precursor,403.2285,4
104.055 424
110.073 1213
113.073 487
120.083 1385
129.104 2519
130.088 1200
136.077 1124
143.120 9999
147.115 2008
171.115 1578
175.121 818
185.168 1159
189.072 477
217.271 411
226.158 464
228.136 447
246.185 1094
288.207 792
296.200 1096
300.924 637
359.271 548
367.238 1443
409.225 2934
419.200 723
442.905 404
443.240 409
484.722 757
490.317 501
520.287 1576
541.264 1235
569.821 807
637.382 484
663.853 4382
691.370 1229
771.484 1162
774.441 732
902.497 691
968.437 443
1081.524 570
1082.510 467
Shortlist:
- LGIGMVHQHFMLVK	confident
Modifications: none; Monoisotopic mass: 1608.8633 Da; Mass error: +13.4 ppm; Bond coverage: 11 of 13; Observed mass: 1608.885 Da; Residues whose order the peaks leave open: L1-G2, G4-M5
Fragment assignments: 143.12 is a2 | 663.85 is y11^2 | 129.10 is y1-H2O | 147.12 is y1 | 171.12 is b2 | 520.29 is y8^2 | 120.08 is immonium F | 110.07 is immonium H | 130.09 is y1-NH3 | 246.19 is y2 | 569.82 is y9^2 | 774.44 is y6 | 902.50 is y7 | 359.27 is y3 | 490.32 is y4 | 637.38 is y5 | 189.07 is internal GM | 228.14 is internal GIG | 104.06 is immonium M | 443.24 is y7-NH3^2 | 442.91 is y11^3

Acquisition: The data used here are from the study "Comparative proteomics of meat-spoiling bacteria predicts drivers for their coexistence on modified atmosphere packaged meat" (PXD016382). Experimental condition: material: bacterial cells; medium: meat simulation medium; time: exponential growth phase. Enzyme: trypsin. Data were collected with HCD fragmentation on Q Exactive HF-X.